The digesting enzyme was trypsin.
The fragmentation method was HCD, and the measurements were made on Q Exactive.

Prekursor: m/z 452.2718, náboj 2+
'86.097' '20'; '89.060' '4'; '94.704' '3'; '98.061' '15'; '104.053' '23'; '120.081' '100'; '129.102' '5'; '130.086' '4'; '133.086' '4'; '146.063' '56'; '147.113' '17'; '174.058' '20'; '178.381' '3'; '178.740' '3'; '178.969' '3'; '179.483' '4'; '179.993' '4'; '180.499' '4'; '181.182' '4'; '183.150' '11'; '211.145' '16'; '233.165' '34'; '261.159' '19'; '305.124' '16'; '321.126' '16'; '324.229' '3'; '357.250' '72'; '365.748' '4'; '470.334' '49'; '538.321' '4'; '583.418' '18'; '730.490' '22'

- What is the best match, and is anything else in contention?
  (+42.01)-MFLLPIK
Confidence in the match: 0.99
Competing matches: -

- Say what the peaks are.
  - F immonium, 120.081
- y3, 357.250
- a1, 146.063
- y4, 470.334
- internal-FL-CO, 233.165
- M immonium, 104.053
- y6, 730.490
- L/I immonium, 86.097
- b1, 174.058
- internal-FL, 261.159
- y5, 583.418
- y1, 147.113
- b2, 321.126
- internal-LP, 211.145
- internal-LP-CO, 183.150
- y1-H2O, 129.102
- y6++, 365.748
- y1-NH3, 130.086
- internal-LLP, 324.229

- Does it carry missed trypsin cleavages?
  There are none.

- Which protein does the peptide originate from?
  SHSP domain-containing protein (PSYICH_LOCUS5241, A0A9P0GC56), residues 1 to 7; it is shared, with other genes numbering 1.